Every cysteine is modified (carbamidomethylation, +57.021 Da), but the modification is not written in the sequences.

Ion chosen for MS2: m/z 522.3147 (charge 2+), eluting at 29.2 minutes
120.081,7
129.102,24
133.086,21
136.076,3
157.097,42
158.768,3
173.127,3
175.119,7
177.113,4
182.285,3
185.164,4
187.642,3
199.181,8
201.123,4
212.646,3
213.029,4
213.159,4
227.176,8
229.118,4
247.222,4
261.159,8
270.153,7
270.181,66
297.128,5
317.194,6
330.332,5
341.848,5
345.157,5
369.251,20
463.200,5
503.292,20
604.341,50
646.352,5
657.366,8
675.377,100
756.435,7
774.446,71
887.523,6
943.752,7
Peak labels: [(175.119, "y1 +R"), (317.194, "y3 +AA"), (503.292, "y5 +SV"), (604.341, "y6 +T"), (675.377, "y7 +A"), (774.446, "y8 +V"), (887.523, "y9 +L"), (157.097, "b1 +(+43.01)-L"), (270.181, "b2 +L"), (369.251, "b3 +V"), (657.366, "y7-18"), (756.435, "y8-18"), (129.102, "a1"), (185.164, "internal-LV-28"), (213.159, "internal-LV")]
Sequence: (+43.01)-LLVATSVAAR 99%
Modifications: carbamylation on the N-terminus | Elemental formula: C45H82N14O14 | Mass error: +1.3 ppm | Intensity explained: 77% | Taxon: Homo sapiens | Observed mass: 1042.615 Da | Order taken from the database: S6-V7

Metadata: Species sampled: Homo sapiens. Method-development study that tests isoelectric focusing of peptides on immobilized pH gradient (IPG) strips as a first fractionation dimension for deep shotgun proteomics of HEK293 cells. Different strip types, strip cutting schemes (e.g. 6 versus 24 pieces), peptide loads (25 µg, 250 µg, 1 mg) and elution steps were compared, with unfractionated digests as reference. Sample conditions: run type: fraction series; strain: HEK293; material: cells; fraction: 12. The proteins underwent trypsin digestion. Precursors were fragmented using HCD.